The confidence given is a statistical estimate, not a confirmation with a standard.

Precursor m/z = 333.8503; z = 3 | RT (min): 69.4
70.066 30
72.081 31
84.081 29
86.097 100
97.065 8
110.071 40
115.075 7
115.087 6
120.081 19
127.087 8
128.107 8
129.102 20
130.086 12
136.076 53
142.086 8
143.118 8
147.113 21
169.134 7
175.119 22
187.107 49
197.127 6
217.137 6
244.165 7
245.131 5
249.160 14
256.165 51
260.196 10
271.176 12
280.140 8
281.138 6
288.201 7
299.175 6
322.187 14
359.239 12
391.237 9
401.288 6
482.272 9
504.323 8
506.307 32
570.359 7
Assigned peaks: 175.119 -> y1 | 359.239 -> y3 | 506.307 -> y4 | 322.187 -> y5++ | 187.107 -> a2 | 280.140 -> internal AAH | 72.081 -> imm. V | 86.097 -> imm. L/I | 110.071 -> imm. H | 120.081 -> imm. F
Call: DVAAHFLAR [0.98]
Elemental formula: C45H70N14O12
Calculated mass: 998.5298 Da
Cleavages seen: 4 of 8
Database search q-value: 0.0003
Measured neutral mass: 998.529 Da
Order not shown by the fragments: D1-A4, L7-A8

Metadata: Origin (species): Mus musculus. Sample details: material: whole brain lysate immunoprecipitate; treatment: control IgG IP; extract: gel plug in-gel tryptic digest. Enzyme used for proteolysis: trypsin. The data come from Q Exactive Plus.